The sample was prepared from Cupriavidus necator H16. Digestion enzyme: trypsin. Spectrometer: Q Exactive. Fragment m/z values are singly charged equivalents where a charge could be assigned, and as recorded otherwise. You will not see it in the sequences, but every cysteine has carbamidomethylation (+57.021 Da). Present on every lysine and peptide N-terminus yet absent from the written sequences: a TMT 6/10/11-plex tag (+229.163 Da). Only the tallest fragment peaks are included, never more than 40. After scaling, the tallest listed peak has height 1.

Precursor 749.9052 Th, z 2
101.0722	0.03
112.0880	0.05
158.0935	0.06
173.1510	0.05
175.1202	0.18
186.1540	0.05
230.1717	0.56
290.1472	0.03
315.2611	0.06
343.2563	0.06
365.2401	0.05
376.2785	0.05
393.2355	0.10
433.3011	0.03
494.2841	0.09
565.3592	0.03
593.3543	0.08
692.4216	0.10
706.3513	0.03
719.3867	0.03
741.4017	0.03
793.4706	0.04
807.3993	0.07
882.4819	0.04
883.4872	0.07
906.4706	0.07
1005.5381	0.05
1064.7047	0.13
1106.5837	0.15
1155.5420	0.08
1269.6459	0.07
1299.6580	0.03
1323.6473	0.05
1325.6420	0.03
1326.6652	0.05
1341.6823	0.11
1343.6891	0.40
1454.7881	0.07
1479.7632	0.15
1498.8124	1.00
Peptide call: YTVVTTSQSGAR
Certainty: near certain
PTMs: only the fixed ones
Calculated mass: 1497.7990 Da
Precursor mass error: -2.1 ppm
Intensity explained: 63%
Bond coverage: 6 of 11
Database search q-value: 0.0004
Protein: Hypothetical periplasmic protein (H16_A3248, Q0K6P8)
Protein positions: 99-110
Residues whose order the peaks leave open: T6-A11
Fragment annotation:
101.0722	0.03 immonium Q
112.0880	0.05 immonium R-NH3
158.0935	0.06 y1-NH3
173.1510	0.05 ?
175.1202	0.18 y1
186.1540	0.05 ?
230.1717	0.56 cleaved tag
290.1472	0.03 ?
315.2611	0.06 ?
343.2563	0.06 ?
365.2401	0.05 a1
376.2785	0.05 ?
393.2355	0.10 b1
433.3011	0.03 ?
494.2841	0.09 b2
565.3592	0.03 a3
593.3543	0.08 b3
692.4216	0.10 b4
706.3513	0.03 y7
719.3867	0.03 ?
741.4017	0.03 precursor-NH3++
793.4706	0.04 b5
807.3993	0.07 y8
882.4819	0.04 ?
883.4872	0.07 ?
906.4706	0.07 y9
1005.5381	0.05 y10
1064.7047	0.13 ?
1106.5837	0.15 y11
1155.5420	0.08 ?
1269.6459	0.07 ?
1299.6580	0.03 ?
1323.6473	0.05 ?
1325.6420	0.03 ?
1326.6652	0.05 ?
1341.6823	0.11 ?
1343.6891	0.40 ?
1454.7881	0.07 ?
1479.7632	0.15 ?
1498.8124	1.00 precursor